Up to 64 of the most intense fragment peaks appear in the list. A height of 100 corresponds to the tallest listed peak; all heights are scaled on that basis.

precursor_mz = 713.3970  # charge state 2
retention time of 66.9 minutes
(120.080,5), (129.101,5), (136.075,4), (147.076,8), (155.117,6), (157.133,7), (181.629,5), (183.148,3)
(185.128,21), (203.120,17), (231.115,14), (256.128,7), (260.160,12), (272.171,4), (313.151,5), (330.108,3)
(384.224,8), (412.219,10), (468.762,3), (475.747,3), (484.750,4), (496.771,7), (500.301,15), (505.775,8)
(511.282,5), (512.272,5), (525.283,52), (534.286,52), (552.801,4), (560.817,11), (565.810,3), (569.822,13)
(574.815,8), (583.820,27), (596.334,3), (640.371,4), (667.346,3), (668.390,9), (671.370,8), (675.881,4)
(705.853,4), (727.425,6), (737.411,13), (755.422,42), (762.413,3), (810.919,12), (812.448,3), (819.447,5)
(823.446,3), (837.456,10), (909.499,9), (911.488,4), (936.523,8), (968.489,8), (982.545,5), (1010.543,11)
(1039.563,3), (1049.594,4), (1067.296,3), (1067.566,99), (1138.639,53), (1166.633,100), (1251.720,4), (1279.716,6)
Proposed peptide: VMLRPASPGTGVIAG (prob. 0.99)
Molecular formula: C62H108N18O18S | Precursor mass error: -1.1 ppm | Backbone bonds with an ion: 10 of 14 | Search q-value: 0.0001 | Measured neutral mass: 1424.779 Da | Termini: one end was not made by the enzyme
Ion assignments: 147.08 y2; 157.13 int IA-CO; 185.13 int IA; 203.12 a2; 231.12 b2; 256.13 int PAS; 260.16 y3; 313.15 int ASPG; 412.22 int PGTGV; 496.77 b10-H2O++; 500.30 b4; 505.78 b10++; 525.28 b11-H2O++; 534.29 b11++; 574.82 b12-H2O++; 583.82 b12++; 668.39 b6; 671.37 y8; 675.88 b14++; 727.43 a7; 737.41 b7-H2O; 755.42 b7; 909.50 b9; 982.55 a10; 1010.54 b10; 1039.56 a11; 1067.57 b11; 1138.64 a12; 1166.63 b12; 1251.72 a13; 1279.72 b13

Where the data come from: Species: Arabidopsis thaliana. Conditions of this sample: genotype: DCS1 overexpression (YFP tag); treatment: immunoprecipitation bait DCS1 (YFP tag). Cleavage enzyme: trypsin. The fragmentation method was HCD, and the measurements were made on Orbitrap Fusion.